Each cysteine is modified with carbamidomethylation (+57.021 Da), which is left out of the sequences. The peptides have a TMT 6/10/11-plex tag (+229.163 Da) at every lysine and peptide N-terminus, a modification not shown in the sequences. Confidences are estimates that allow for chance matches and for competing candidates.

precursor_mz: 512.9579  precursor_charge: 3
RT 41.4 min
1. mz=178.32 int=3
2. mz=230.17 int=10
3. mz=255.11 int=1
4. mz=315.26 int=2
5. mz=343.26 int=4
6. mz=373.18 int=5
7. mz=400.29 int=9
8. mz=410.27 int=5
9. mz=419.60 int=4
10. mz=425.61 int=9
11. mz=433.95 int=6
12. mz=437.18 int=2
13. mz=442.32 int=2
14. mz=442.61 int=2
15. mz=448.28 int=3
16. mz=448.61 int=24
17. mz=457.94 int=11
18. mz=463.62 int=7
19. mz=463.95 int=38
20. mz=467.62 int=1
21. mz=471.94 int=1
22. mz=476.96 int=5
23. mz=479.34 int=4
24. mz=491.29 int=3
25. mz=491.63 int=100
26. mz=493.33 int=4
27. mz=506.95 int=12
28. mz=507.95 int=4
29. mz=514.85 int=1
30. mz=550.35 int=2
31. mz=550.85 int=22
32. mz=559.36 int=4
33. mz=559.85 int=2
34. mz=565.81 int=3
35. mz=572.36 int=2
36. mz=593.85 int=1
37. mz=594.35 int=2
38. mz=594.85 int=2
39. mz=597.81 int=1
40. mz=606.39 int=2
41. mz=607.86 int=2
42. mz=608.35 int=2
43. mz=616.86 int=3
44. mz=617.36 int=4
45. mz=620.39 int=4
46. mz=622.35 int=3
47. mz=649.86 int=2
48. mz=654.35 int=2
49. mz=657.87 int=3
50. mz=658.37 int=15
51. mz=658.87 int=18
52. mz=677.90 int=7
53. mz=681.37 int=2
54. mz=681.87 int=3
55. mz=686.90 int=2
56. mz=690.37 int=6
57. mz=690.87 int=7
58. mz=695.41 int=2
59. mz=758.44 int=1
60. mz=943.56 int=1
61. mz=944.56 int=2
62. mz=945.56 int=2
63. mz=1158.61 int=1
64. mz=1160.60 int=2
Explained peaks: 437.18 is y3 +RDM(ox); 597.81 is y7(2+); 343.26 is b1 +I; 442.32 is b2 +V; 400.29 is b3(2+) +K; 493.33 is b4(2+) +W; 550.85 is b5(2+) +D; 373.18 is y3-CH4SO; 565.81 is y7-CH4SO(2+); 620.39 is b6-NH3(2+); 677.90 is b7-NH3(2+); 315.26 is a1; 491.63 is p-CH4SO(3+); 506.95 is p-H2O(3+); 230.17 is tag ion
Possible sequences:
1. IVKWDRDM(ox) - 0.99
Mods: oxidation on M8; Elemental formula: C63[13C]8H115N15[15N]2O18S; Calculated monoisotopic mass: 1535.8536 Da; Share of listed intensity explained: 44%; Bonds covered: 5 of 7; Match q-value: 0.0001; Neutral mass: 1535.852 Da; Order not shown by the fragments: R6-M8

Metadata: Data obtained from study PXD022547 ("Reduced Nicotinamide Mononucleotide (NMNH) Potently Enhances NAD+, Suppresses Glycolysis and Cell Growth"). The origin of the sample is Homo sapiens. Sample details: material: cultured cells. Protease for the digest: trypsin. The spectra come from Orbitrap Fusion Lumos, and fragmentation was by HCD.